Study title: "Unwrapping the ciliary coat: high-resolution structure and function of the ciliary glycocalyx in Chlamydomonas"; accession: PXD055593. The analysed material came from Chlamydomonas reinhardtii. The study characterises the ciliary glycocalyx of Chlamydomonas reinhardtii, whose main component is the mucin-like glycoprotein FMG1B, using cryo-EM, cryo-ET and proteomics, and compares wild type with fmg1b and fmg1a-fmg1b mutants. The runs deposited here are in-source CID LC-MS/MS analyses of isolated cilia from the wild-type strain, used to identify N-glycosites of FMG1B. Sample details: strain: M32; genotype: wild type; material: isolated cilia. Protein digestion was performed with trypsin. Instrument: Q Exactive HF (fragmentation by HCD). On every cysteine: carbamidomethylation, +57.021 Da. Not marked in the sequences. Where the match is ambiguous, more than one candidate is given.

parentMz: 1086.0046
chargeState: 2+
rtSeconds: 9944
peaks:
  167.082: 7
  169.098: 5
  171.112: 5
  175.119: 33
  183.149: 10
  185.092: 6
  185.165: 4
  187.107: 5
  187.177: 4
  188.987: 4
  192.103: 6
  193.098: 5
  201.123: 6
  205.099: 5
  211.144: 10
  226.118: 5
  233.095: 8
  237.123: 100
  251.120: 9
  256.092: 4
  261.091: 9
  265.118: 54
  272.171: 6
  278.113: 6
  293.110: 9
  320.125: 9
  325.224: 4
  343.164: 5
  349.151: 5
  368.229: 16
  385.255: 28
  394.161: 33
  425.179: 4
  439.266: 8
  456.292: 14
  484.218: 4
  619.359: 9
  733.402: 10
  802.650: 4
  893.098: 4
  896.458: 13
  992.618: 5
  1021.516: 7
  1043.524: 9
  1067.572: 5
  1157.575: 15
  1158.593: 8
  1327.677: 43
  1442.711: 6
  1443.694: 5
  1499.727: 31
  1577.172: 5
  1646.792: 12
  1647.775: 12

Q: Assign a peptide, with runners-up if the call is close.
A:
  TYEMFGDGLNFYNYAPIR, 0.99

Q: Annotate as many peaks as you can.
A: 169.10 [int. AP] | 171.11 [int. GL] | 175.12 [y1] | 183.15 [int. PI-CO] | 205.10 [int. FG] | 211.14 [int. PI] | 233.10 [int. EM-CO] | 237.12 [a2] | 261.09 [int. EM] | 265.12 [b2] | 278.11 [int. YN] | 293.11 [int. YE] | 320.13 [int. FGD] | 349.15 [int. NYA] | 368.23 [y3-NH3] | 385.26 [y3] | 394.16 [b3] | 425.18 [int. NFY] | 439.27 [y4-NH3] | 456.29 [y4] | 619.36 [y5] | 733.40 [y6] | 896.46 [y7] | 1043.52 [y8] | 1157.58 [y9] | 1327.68 [y11] | 1442.71 [y12] | 1499.73 [y13] | 1646.79 [y14]

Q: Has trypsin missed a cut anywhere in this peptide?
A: None present.

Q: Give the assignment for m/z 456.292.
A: It is y4 at m/z 456.292: the last 4 residues (APIR), charge 1+.

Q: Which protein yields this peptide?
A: Subtilase-like serine protease (VLE, A9ZNH0), residues 1028 to 1045.